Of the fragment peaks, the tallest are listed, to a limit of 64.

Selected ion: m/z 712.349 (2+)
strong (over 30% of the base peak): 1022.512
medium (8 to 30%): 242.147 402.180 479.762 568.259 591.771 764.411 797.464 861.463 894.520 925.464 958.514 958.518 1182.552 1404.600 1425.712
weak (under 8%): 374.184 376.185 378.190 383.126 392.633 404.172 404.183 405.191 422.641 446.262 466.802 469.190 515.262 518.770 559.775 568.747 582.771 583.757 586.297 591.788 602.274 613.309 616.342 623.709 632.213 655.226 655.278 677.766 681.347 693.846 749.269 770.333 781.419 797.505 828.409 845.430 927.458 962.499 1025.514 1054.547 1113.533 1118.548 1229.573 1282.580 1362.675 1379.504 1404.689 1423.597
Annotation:
- 242.147: b2
- 374.184: a3
- 402.180: b3
- 405.191: y3-CH4SO
- 469.190: y3
- 559.775: y9-CH4SO++
- 568.259: y4
- 591.771: y9++
- 681.347: y5
- 764.411: y6-CH4SO
- 828.409: y6
- 861.463: y7-CH4SO
- 925.464: y7
- 958.518: y8-CH4SO
- 1022.512: y8
- 1118.548: y9-CH4SO
- 1182.552: y9
Leading candidate: LQC(cam)PPFLVM(ox)M(ox)R
Match probability: 0.99
Calculated monoisotopic mass: 1422.6822 Da; Intensity explained: 52%; Bonds covered: 7 of 10; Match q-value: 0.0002; Source protein: Uncharacterized protein LOC109104172 isoform X3 (LOC109104172, A0A9R0BH85); Measured neutral mass: 1422.683 Da; Order taken from the database: L1-Q2, M9-R11

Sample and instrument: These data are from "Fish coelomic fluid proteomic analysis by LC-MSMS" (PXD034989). Cleavage enzyme: trypsin. The instrument in this experiment was timsTOF Pro.